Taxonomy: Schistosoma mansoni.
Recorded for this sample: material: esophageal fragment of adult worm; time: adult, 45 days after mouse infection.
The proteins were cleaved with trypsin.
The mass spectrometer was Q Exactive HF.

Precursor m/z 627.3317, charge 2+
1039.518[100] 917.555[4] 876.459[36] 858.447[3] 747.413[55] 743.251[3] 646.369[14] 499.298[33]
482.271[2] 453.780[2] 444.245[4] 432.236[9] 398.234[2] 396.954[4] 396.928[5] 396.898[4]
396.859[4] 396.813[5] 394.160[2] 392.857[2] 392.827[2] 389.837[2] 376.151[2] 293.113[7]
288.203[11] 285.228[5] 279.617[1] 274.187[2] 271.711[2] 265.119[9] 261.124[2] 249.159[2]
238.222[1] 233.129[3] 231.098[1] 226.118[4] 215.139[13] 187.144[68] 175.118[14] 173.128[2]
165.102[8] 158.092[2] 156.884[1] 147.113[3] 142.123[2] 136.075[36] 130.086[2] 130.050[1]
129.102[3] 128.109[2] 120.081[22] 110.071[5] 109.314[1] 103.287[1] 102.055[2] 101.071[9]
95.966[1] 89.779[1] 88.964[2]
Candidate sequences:
- TIYETFPQVR | 99%
Molecular formula: C58H88N14O17
Precursor error: +2.9 ppm
Matched intensity: 79%
Bond coverage: 7 of 9
Organism: Schistosoma mansoni
Order not shown by the fragments: T1-I2, P7-Q8
Peak labels: 101.071: Imm-Q, 102.055: Imm-E, 120.081: Imm-F, 136.075: Imm-Y, 158.092: y1-NH3, 175.118: y1, 187.144: a2, 215.139: b2, 226.118: internal-PQ, 231.098: internal-ET, 265.119: internal-YE-CO, 274.187: y2, 293.113: internal-YE, 376.151: internal-YET-H2O, 394.160: internal-YET, 482.271: y4-NH3, 499.298: y4, 646.369: y5, 747.413: y6, 858.447: y7-H2O, 876.459: y7, 1039.518: y8